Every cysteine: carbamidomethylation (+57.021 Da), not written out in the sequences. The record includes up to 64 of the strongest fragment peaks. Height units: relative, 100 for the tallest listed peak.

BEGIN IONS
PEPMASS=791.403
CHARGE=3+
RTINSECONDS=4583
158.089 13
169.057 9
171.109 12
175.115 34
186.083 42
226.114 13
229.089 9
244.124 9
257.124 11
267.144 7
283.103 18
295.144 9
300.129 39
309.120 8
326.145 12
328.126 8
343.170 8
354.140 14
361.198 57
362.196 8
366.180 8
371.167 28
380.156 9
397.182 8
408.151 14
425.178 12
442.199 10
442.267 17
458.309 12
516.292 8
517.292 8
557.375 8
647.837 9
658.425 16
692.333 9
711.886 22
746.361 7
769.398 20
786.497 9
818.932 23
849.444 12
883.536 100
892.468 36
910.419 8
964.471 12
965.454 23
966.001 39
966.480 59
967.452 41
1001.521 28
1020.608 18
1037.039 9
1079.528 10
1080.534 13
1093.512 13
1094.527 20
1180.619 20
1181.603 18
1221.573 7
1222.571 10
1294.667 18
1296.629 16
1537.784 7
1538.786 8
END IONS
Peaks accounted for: {"y4": 458.309, "y5": 557.375, "y6": 658.425, "y8": 883.536, "y8^2+": 442.267, "y10": 1180.619, "y11": 1294.667, "y11^2+": 647.837, "y12^2+": 711.886, "y13": 1537.784, "y13^2+": 769.398, "y14^2+": 818.932, "y15^2+": 892.468, "y16^2+": 966.001, "y17^2+": 1001.521, "y18^2+": 1037.039, "b3": 300.129, "b4": 371.167, "b3-17": 283.103, "b4-17": 354.140, "b5-17": 425.178, "a4": 343.170, "int(NAA)": 257.124, "int(FF)": 295.144, "int(AFF)": 366.180, "y13 iso1": 1538.786}
Candidates:
1) ANNAAFFVDKNCHPQTVAVIR (0.99)
PTMs: only the fixed ones | Formula: C104H162N32O30S | Calculated mass: 2371.1855 Da | Intensity explained: 47% | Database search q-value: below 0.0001 | Species: Ruegeria pomeroyi | Neutral mass: 2371.187 Da | Order taken from the database: A1-N3, C12-H13, P14-Q15, A18-R21
Looks chimeric with: AATDGAEDGELFVER (2+), giving y7 849.444, y8 964.471, y9 1093.512, y11 1221.573

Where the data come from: Species in the dataset: Alteromonas macleodii and Ruegeria pomeroyi DSS-3. Experimental condition: strain: DSS-3; material: cells; medium: glucose + acetate. Enzyme used for proteolysis: trypsin. Spectrometer: Orbitrap Fusion.